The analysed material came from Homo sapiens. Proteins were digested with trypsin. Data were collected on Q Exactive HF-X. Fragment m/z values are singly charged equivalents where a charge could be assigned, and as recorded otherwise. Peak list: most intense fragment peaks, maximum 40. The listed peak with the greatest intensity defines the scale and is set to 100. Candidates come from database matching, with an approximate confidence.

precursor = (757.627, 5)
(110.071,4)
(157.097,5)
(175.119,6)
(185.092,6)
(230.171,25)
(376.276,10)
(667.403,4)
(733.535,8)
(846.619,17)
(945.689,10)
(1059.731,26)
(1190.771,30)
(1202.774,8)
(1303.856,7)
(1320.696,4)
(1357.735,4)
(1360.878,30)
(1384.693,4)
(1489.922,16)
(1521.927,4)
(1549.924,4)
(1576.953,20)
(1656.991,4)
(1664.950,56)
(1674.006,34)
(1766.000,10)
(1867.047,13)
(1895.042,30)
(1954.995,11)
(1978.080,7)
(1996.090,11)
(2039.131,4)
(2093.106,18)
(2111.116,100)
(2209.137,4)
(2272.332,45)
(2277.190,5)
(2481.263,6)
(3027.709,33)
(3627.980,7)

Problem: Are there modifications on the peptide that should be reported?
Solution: Yes, specifically a TMT 6/10/11-plex tag on the N-terminus, a TMT 6/10/11-plex tag on K2, a TMT 6/10/11-plex tag on K4, a TMT 6/10/11-plex tag on K22 and a TMT 6/10/11-plex tag on K23.

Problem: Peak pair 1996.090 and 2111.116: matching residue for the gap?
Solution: A gap of 115.026 fits aspartate (D), residue mass 115.027.

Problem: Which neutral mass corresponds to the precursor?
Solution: 3783.099 Da. Working: subtract the proton mass 1.00728 from the m/z, then multiply by 5.

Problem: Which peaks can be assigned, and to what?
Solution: 376.28 y1, 733.54 y2, 846.62 y3, 945.69 y4, 1059.73 y5, 1190.77 y6, 1303.86 y7, 1360.88 y8, 1489.92 y9, 1576.95 y10, 1674.01 y11, 1202.77 b4, 1549.92 b7, 1664.95 b8, 1766.00 b9, 1895.04 b10, 1996.09 b11, 2111.12 b12, 2481.26 b16, 1656.99 y11-NH3, 1978.08 b11-H2O, 2093.11 b12-H2O, 2277.19 b14-H2O, 1521.93 a7, 1867.05 a10, 157.10 internal PS-CO, 185.09 internal PS, 230.17 tag ion

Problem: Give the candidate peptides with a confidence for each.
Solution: [TMT6plex]-EK[TMT6plex]EK[TMT6plex]PSYDTETDPSEGLMNVLK[TMT6plex]K[TMT6plex] - high, 95%

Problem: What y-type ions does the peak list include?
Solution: y1, y2, y3, y4, y5, y6, y7, y8, y9, y10 and y11.

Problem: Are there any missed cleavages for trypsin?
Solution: After K2 and K22; 2 in total.

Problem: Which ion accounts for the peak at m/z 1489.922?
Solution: That peak, m/z 1489.922, is y9: the last 9 residues (EGLMNVLKK), charge 1+.